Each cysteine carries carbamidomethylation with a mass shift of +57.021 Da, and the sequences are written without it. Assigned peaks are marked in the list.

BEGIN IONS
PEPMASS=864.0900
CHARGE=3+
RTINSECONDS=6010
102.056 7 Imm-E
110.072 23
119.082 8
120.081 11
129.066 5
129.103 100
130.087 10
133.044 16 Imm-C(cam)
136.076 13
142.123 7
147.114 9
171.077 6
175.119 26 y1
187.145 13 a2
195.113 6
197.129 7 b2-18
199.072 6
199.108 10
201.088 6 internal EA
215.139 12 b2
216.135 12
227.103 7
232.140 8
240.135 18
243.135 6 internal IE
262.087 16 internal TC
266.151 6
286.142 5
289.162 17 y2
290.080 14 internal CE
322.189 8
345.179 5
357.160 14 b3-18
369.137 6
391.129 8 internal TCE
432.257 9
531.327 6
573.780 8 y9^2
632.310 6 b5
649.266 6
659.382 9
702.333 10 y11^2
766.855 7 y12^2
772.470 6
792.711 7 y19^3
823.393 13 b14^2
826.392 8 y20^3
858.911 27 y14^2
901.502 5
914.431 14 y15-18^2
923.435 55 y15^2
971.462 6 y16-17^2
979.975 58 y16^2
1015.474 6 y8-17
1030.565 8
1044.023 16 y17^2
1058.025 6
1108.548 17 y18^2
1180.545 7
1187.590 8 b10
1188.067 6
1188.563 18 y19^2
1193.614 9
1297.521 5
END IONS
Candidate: ITCEKIEALEQENSELERENR (prob. 90%)
Molecular formula: C105H176N32O42S | Intensity explained: 55% | Backbone bonds with an ion: 13 of 20 | Observed mass: 2589.248 Da | Order taken from the database: A8-L9, Q11-E12, N13-S14, E15-E19

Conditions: Source species: Homo sapiens. Sample conditions: material: peripheral blood mononuclear cells; treatment: untreated control; extract: cytoplasmic proteins; method: LC-MS/MS, Q Exactive. Proteolysis: trypsin. Ions fragmented via HCD.